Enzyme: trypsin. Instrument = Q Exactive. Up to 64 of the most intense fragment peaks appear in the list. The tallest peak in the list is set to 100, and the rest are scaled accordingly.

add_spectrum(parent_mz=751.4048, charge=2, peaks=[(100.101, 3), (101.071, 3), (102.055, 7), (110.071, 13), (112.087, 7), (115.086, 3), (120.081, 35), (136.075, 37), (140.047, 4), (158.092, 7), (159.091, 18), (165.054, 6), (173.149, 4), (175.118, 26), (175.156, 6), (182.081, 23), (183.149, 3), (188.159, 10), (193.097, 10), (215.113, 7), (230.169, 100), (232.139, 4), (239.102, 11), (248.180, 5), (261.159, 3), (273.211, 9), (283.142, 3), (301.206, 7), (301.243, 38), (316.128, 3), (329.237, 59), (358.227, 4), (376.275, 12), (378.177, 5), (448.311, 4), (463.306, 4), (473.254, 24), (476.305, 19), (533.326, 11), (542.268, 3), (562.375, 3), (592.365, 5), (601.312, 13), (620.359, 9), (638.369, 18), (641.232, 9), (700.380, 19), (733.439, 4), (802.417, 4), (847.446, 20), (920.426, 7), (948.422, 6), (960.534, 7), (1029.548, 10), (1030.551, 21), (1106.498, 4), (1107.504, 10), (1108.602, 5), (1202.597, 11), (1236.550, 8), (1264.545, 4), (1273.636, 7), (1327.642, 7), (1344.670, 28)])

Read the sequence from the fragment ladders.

The neutral mass is 1500.795 Da for the 2+ precursor at m/z 751.4048.

From a start of water plus a proton (19.018), the y ions read from the C-terminal end:
y1 175.118: +156.100 = R
y2 232.139: +57.021 = G
y4 542.268: +310.129 = possibly F + Y (order not shown)
y6 802.417: +260.149 = possibly F + L/I (order not shown)
y8 1029.548: +227.131 = possibly A + R, or L/I + N, or Q + V (order not shown)
Subtracting the last y ion from MH+: 472.25 = possibly D + Q, or E + N, or G + W, after taking off the terminal +229.16 (order not shown)

b ions, from the N-terminus, starting at a proton (1.007):
b1 301.206: +300.199 = A with the terminal +229.16
b2 358.227: +57.021 = G
b3 473.254: +115.027 = D
b4 601.312: +128.058 = Q
b5 700.380: +99.068 = V
b6 847.446: +147.066 = F
b7 960.534: +113.088 = L/I

So far the sequence reads [+229.1629]-AGDQVFL[310.129 Da]GR, with masses in place of the unread parts. Each L may be isoleucine.

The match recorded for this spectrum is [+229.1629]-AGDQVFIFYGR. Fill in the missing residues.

Gap 310.129 -> FY (310.132)
Calculated mass 1500.793 Da; observed 1500.795 Da.

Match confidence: near certain
What each peak is: immonium Q = 101.071, immonium R-NH3 = 112.087, immonium F = 120.081, immonium Y = 136.075, y1-NH3 = 158.092, y1 = 175.118, y2-NH3 = 215.113, intact tag = 230.169, y2 = 232.139, a1 = 273.211, b1 = 301.206, b2 = 358.227, y3-NH3 = 378.177, b3 = 473.254, y4 = 542.268, b4 = 601.312, b5 = 700.380, y6 = 802.417, b6 = 847.446, b7 = 960.534, y8 = 1029.548